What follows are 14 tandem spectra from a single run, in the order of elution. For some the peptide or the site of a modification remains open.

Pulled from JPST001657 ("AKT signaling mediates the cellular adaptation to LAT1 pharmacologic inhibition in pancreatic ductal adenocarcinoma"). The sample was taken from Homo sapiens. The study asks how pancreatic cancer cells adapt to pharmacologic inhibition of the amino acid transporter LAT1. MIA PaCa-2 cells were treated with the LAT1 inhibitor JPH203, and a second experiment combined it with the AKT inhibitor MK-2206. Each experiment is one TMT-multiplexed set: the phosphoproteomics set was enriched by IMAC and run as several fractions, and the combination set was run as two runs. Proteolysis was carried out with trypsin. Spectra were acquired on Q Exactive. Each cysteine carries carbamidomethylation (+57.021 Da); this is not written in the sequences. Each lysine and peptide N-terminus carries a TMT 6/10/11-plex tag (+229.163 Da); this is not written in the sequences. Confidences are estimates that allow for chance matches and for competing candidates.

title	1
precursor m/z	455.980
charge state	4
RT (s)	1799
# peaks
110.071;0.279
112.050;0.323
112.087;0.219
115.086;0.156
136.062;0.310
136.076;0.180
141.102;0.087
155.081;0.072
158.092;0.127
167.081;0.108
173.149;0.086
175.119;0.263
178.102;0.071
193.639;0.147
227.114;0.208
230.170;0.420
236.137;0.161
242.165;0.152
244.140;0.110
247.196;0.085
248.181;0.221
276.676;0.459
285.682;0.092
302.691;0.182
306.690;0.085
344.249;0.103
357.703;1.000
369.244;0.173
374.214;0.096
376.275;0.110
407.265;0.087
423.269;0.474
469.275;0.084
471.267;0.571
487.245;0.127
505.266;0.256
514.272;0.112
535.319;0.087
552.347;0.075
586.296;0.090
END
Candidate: RPS(+79.97)PTSGDSRPAAGR
Chance of being right: 0.95
Matched peaks: y(1) 175.119, y(4) 374.214, y(5) 471.267, y(5)(2+) 236.137, y(7)(2+) 357.703, y(10)(2+) 487.245, y(12)(2+) 586.296, b(1)(2+) 193.639, b(2)(2+) 242.165, y(1)-NH3 158.092, b(3)-H3PO4 552.347, b(3)-H3PO4(2+) 276.676, b(8)-H3PO4(2+) 505.266, int SR 244.140, imm(R-NH3) 112.087, cleaved tag 230.170

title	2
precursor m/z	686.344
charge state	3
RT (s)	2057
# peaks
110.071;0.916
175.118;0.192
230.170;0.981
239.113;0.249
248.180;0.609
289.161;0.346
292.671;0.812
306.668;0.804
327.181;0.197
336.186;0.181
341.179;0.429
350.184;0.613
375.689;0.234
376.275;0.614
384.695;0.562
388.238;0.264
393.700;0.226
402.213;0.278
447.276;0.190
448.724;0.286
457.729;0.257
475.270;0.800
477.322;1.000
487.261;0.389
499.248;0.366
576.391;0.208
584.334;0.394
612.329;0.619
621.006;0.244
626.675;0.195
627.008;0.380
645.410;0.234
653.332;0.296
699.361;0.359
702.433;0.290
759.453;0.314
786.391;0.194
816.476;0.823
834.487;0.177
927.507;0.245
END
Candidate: ASSHSSQTQGGGS(+79.97)VTK
Chance of being right: 0.70
Next best: ASSHSSQT(+79.97)QGGGSVTK [0.20]
The fragments leave the site open.
Matched peaks (first sequence): y(1) 376.275, y(2) 477.322, y(3) 576.391, b(2) 388.238, b(3) 475.270, b(4) 612.329, b(4)(2+) 306.668, b(5) 699.361, b(5)(2+) 350.184, b(6) 786.391, b(6)(2+) 393.700, b(7)(2+) 457.729, y(4)-H3PO4 645.410, y(5)-H3PO4 702.433, y(6)-H3PO4 759.453, y(7)-H3PO4 816.476, b(5)-H2O(2+) 341.179, b(6)-H2O(2+) 384.695, b(7)-H2O(2+) 448.724, b(8)-H2O(2+) 499.248, a(3) 447.276, a(4) 584.334, imm(H) 110.071, cleaved tag 230.170

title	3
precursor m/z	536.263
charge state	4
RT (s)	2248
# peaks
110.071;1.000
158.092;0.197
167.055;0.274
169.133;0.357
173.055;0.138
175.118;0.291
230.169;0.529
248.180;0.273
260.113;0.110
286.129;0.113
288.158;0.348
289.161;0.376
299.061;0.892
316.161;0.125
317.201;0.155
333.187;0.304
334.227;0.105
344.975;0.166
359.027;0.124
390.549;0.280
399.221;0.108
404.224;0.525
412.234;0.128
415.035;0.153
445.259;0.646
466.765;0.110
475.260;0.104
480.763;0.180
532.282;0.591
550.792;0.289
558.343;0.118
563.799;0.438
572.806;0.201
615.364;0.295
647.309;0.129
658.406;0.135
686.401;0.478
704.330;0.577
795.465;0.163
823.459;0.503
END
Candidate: SQLGAHHTT(+79.97)PVGDGAAGTR
Chance of being right: 0.80
Next best: SQLGAHHT(+79.97)TPVGDGAAGTR [0.15]
The fragments leave the site open.
Matched peaks (first sequence): y(1) 175.118, y(3) 333.187, y(4) 404.224, y(5) 475.260, y(6) 532.282, y(7) 647.309, y(8) 704.330, b(1) 317.201, b(2) 445.259, b(3) 558.343, b(4) 615.364, b(5) 686.401, b(6) 823.459, b(6)(2+) 412.234, b(7)(2+) 480.763, y(1)-NH3 158.092, y(3)-NH3 316.161, b(9)-H3PO4(2+) 572.806, a(5) 658.406, a(6) 795.465, int GD 173.055, imm(H) 110.071, cleaved tag 230.169

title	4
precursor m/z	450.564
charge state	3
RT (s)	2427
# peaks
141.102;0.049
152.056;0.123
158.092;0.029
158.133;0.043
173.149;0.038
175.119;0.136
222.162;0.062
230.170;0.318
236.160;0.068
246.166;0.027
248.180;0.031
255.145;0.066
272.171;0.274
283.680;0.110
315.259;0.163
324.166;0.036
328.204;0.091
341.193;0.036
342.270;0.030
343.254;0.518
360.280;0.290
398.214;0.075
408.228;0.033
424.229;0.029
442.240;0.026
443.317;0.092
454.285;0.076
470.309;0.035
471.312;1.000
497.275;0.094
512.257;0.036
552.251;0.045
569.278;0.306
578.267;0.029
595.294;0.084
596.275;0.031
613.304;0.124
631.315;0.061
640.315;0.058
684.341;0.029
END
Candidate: IQPAGNTS(+79.97)PR
Chance of being right: 0.90
Next best: IQPAGNT(+79.97)SPR [0.10]
The fragments leave the site open.
Matched peaks (first sequence): y(1) 175.119, y(2) 272.171, b(1) 343.254, b(2) 471.312, y(1)-NH3 158.092, y(2)-NH3 255.145, y(3)-H3PO4 341.193, y(4)-H3PO4 442.240, y(6)-H3PO4 613.304, y(7)-H3PO4 684.341, b(2)-NH3 454.285, a(1) 315.259, a(2) 443.317, cleaved tag 230.170

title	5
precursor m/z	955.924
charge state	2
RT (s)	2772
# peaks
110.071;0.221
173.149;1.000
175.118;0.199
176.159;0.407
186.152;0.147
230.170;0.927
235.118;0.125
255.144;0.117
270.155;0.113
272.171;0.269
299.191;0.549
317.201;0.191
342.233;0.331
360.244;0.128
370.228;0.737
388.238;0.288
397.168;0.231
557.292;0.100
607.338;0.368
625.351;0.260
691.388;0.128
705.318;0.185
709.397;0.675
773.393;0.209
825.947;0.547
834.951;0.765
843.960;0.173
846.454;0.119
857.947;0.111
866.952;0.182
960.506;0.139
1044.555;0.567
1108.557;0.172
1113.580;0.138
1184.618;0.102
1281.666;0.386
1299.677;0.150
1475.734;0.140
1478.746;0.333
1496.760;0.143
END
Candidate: S(+79.97)APAS(+79.97)PTHPGLM(+15.99)SPR
Chance of being right: 0.65
Next best: S(+79.97)APASPTHPGLM(+15.99)S(+79.97)PR [0.15]; S(+79.97)APASPT(+79.97)HPGLM(+15.99)SPR [0.10]
The fragments leave the site open.
Matched peaks (first sequence): y(1) 175.118, y(2) 272.171, y(7) 773.393, y(10) 1108.557, b(1) 397.168, y(2)-NH3 255.144, y(7)-CH4SO 709.397, y(8)-CH4SO 846.454, y(10)-CH4SO 1044.555, b(2)-H3PO4 370.228, b(5)-H3PO4 705.318, imm(H) 110.071, cleaved tag 230.170

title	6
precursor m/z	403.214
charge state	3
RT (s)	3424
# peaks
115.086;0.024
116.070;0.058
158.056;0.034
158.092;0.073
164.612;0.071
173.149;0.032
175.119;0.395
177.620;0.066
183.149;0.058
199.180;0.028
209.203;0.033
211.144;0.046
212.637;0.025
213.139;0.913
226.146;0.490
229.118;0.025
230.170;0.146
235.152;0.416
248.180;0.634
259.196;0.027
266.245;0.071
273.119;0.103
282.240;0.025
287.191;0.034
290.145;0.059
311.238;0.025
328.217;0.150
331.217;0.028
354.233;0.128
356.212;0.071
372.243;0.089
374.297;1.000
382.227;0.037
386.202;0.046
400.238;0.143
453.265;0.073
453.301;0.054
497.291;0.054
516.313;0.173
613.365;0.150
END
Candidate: TS(+79.97)PPLLDR
Chance of being right: 0.98
Matched peaks: y(1) 175.119, y(2) 290.145, y(4) 516.313, y(5) 613.365, b(1) 331.217, y(1)-NH3 158.092, y(2)-NH3 273.119, y(3)-NH3 386.202, b(2)-H3PO4 400.238, b(3)-H3PO4 497.291, cleaved tag 230.170

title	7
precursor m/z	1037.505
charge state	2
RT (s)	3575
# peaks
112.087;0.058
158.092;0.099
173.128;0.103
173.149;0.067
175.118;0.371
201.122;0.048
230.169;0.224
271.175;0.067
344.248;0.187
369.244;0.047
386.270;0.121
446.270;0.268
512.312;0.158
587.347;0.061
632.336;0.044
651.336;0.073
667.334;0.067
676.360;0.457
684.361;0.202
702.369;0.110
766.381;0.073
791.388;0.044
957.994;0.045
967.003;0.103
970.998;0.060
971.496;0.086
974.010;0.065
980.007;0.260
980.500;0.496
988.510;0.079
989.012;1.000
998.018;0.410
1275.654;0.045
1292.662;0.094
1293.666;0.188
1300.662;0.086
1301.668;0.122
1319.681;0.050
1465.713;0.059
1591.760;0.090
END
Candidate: RGS(+79.97)GDTSISIDTEASIR
Chance of being right: 0.75
Next best: RGSGDT(+79.97)SISIDTEASIR [0.05]; RGSGDTS(+79.97)ISIDTEASIR [0.05]
The fragments leave the site open.
Matched peaks (first sequence): y(1) 175.118, y(4) 446.270, y(6) 676.360, y(7) 791.388, y(12) 1292.662, b(1) 386.270, y(1)-NH3 158.092, y(2)-NH3 271.175, b(3)-H3PO4 512.312, b(5)-H3PO4 684.361, b(11)-H3PO4 1300.662, parent-H3PO4(2+) 988.510, imm(R-NH3) 112.087, cleaved tag 230.169, b(11)-H3PO4 iso1 1301.668

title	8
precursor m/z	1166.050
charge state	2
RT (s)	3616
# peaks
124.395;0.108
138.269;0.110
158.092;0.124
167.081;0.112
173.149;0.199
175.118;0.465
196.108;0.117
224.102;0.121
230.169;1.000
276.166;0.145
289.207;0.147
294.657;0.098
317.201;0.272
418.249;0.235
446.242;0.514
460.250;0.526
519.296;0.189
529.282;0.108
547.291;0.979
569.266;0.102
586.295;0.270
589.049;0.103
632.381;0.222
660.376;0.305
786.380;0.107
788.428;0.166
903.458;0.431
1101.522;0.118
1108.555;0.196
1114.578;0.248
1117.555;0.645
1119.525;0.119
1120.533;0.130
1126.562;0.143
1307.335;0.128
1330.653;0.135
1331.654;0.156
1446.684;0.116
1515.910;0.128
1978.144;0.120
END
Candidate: SETIQDTDTQSLVGS(+79.97)PSTR
Chance of being right: 0.98
Matched peaks: y(1) 175.118, y(2) 276.166, y(4) 460.250, b(1) 317.201, b(2) 446.242, b(3) 547.291, b(4) 660.376, b(5) 788.428, b(6) 903.458, b(8) 1119.525, y(1)-NH3 158.092, y(6)-H3PO4 586.295, y(11)-H3PO4 1114.578, b(3)-H2O 529.282, b(8)-H2O 1101.522, a(1) 289.207, a(2) 418.249, a(3) 519.296, a(4) 632.381, cleaved tag 230.169, b(8) iso1 1120.533

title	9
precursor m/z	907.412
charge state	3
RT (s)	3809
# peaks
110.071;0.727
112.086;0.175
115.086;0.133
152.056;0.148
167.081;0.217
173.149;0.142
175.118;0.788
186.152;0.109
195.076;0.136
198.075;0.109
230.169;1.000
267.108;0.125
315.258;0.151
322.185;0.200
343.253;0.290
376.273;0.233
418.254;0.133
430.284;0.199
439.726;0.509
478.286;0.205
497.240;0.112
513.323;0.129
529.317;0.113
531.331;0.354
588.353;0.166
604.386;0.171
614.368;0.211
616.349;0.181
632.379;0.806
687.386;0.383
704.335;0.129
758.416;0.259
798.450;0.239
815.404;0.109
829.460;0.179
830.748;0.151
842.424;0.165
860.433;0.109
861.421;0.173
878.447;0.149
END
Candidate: LSTTPS(+79.97)PTSS(+79.97)LHEDGVEDFRR
Chance of being right: 0.30
Next best: LSTTPS(+79.97)PTS(+79.97)SLHEDGVEDFRR [0.30]; LSTTPS(+79.97)PT(+79.97)SSLHEDGVEDFRR [0.20]
The fragments leave the site open.
Matched peaks (first sequence): y(1) 175.118, y(3) 478.286, y(7) 878.447, y(7)(2+) 439.726, y(8)(2+) 497.240, b(1) 343.253, b(2) 430.284, b(3) 531.331, b(4) 632.379, y(7)-H2O 860.433, y(7)-NH3 861.421, b(3)-H2O 513.323, b(4)-H2O 614.368, b(6)-H3PO4 798.450, a(1) 315.258, a(4) 604.386, int HE 267.108, imm(H) 110.071, imm(R-NH3) 112.086, cleaved tag 230.169

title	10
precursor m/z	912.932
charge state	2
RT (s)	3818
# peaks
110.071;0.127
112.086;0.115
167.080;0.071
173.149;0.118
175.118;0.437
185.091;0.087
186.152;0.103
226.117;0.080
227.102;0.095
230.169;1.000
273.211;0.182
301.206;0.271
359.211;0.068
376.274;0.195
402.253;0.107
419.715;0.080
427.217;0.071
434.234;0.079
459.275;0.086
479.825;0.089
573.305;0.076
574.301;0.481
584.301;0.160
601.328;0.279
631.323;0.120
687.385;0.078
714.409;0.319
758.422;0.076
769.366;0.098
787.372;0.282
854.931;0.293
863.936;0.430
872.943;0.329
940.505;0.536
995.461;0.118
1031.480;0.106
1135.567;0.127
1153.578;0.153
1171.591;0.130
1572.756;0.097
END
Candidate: ATGDGSS(+79.97)PELPSLER
Chance of being right: 0.85
Next best: ATGDGS(+79.97)SPELPSLER [0.15]
The fragments leave the site open.
Matched peaks (first sequence): y(1) 175.118, y(5) 601.328, y(6) 714.409, y(8) 940.505, b(1) 301.206, b(2) 402.253, b(3) 459.275, b(4) 574.301, b(5) 631.323, y(5)-NH3 584.301, y(11)-H3PO4 1153.578, b(7)-H3PO4 787.372, a(1) 273.211, parent-H3PO4(2+) 863.936, int PS-H2O 167.080, int PS 185.091, int PE 227.102, int ELPS 427.217, imm(R-NH3) 112.086, cleaved tag 230.169

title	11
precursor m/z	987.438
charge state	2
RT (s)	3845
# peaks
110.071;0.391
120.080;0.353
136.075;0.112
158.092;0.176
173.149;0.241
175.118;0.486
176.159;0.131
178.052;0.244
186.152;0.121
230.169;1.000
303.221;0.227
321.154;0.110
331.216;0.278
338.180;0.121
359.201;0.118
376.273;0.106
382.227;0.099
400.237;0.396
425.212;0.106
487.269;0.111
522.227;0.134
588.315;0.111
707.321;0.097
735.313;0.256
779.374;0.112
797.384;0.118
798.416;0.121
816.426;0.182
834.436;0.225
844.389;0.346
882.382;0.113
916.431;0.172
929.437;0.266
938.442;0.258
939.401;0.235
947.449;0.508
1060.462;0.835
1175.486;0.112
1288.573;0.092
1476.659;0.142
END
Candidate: TS(+79.97)STLDSEGTFNSYR
Chance of being right: 0.95
Matched peaks: y(1) 175.118, y(2) 338.180, y(3) 425.212, y(7) 844.389, y(9) 1060.462, y(10) 1175.486, y(11) 1288.573, y(13) 1476.659, b(1) 331.216, y(1)-NH3 158.092, y(2)-NH3 321.154, y(4)-NH3 522.227, b(2)-H3PO4 400.237, b(3)-H3PO4 487.269, b(4)-H3PO4 588.315, b(6)-H3PO4 816.426, a(1) 303.221, parent-H3PO4(2+) 938.442, imm(F) 120.080, imm(Y) 136.075, cleaved tag 230.169

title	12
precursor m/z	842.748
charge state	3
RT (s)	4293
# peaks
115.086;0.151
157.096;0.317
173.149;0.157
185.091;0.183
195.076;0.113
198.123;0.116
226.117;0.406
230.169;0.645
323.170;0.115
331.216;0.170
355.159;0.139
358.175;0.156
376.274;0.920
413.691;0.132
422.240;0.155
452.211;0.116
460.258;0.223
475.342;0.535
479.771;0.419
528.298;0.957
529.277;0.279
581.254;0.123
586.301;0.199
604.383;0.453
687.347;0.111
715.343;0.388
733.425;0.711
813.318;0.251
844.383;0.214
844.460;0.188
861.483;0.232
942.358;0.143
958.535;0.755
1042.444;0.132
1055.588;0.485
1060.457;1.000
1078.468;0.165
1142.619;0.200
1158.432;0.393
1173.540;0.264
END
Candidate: TES(+79.97)GEETDLISPPQEEVK
Chance of being right: 0.99
Matched peaks: y(1) 376.274, y(2) 475.342, y(3) 604.383, y(4) 733.425, y(5) 861.483, y(6) 958.535, y(6)(2+) 479.771, y(7) 1055.588, y(7)(2+) 528.298, y(8) 1142.619, b(1) 331.216, b(2) 460.258, b(5) 813.318, b(6) 942.358, b(8) 1158.432, y(5)-NH3 844.460, y(5)-H2O(2+) 422.240, b(3)-H3PO4 529.277, b(4)-H3PO4 586.301, b(5)-H3PO4 715.343, b(6)-H3PO4 844.383, b(8)-H3PO4 1060.457, b(9)-H3PO4 1173.540, int SP-CO 157.096, int SP 185.091, int PQ-CO 198.123, int PQ 226.117, int PPQ 323.170, int PQE 355.159, int PPQE 452.211, int PPQEE 581.254, cleaved tag 230.169

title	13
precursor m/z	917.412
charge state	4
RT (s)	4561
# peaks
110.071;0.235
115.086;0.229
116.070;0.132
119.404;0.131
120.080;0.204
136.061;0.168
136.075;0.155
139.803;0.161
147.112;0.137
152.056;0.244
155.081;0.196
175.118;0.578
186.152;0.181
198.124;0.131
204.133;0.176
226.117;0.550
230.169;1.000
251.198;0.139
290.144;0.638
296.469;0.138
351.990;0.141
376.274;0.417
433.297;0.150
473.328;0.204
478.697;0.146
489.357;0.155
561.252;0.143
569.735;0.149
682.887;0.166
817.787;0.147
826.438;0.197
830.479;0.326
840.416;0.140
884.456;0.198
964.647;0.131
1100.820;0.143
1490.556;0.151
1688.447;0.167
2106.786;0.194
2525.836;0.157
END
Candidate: unidentified

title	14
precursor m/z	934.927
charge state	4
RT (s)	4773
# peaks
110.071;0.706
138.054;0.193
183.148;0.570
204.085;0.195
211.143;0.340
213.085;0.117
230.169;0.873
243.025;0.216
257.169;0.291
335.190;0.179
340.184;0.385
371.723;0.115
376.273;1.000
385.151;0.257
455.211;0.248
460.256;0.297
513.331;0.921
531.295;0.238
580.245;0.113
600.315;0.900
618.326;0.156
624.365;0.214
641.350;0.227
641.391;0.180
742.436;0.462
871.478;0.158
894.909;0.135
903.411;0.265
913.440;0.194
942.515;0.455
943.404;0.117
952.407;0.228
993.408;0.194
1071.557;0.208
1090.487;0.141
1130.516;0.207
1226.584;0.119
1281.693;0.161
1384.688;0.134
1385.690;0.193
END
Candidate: TEAS(+79.97)PESMLS(+79.97)PSHGSNPIEDPLEAETQHK
Chance of being right: 0.40
Next best: TEASPES(+79.97)MLS(+79.97)PSHGSNPIEDPLEAETQHK [0.20]; TEAS(+79.97)PESMLSPSHGS(+79.97)NPIEDPLEAETQHK [0.10]; TEAS(+79.97)PESMLSPS(+79.97)HGSNPIEDPLEAETQHK [0.10]
The fragments leave the site open.
Matched peaks (first sequence): y(1) 376.273, y(2) 513.331, y(2)(2+) 257.169, y(3) 641.391, y(4) 742.436, y(4)(2+) 371.723, y(5) 871.478, y(6) 942.515, y(7) 1071.557, y(9) 1281.693, y(9)(2+) 641.350, b(2) 460.256, b(3) 531.295, y(3)-NH3 624.365, b(4)-H3PO4 600.315, b(7)-H3PO4 913.440, b(7)-H2O 993.408, b(16)-H3PO4(2+) 952.407, int PI-CO 183.148, int PI 211.143, int DP 213.085, int PIE 340.184, int PIED 455.211, int PSHGSN 580.245, imm(H) 110.071, cleaved tag 230.169